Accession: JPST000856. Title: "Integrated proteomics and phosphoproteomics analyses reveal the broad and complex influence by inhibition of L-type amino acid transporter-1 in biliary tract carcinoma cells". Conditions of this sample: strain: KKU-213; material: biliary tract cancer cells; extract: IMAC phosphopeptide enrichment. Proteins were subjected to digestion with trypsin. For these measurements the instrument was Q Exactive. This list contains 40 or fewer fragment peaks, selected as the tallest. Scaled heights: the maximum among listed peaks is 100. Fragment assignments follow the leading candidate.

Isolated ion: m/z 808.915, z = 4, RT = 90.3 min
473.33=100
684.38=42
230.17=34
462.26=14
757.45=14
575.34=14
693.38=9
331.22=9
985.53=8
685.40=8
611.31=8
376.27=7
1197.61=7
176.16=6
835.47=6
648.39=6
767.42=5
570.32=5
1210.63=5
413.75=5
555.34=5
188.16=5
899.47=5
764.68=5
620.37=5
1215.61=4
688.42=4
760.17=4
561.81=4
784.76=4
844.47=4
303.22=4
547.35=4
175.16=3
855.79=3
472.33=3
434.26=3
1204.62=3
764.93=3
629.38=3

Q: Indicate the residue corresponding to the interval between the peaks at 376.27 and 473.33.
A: With a residue mass of 97.05, proline (P) matches the gap of 97.06.

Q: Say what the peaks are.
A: 230.17 = cleaved tag, 303.22 = a1, 331.22 = b1, 376.27 = y1, 434.26 = a2, 462.26 = b2, 473.33 = y2, 547.35 = a3, 570.32 = b8-H3PO4++, 575.34 = b3, 611.31 = internal PERLD, 620.37 = y8-H3PO4++, 684.38 = b10-H3PO4++, 685.40 = y4, 688.42 = b4, 757.45 = b5-H3PO4, 835.47 = y12-H3PO4++, 899.47 = b14-H3PO4++

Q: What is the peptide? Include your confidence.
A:
- (+229.16)-TMIIS(+79.97)PERLDPFADGGK(+229.16)T(+79.97)PDPK(+229.16), 99%

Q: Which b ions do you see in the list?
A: b1, b2, b3 and b4.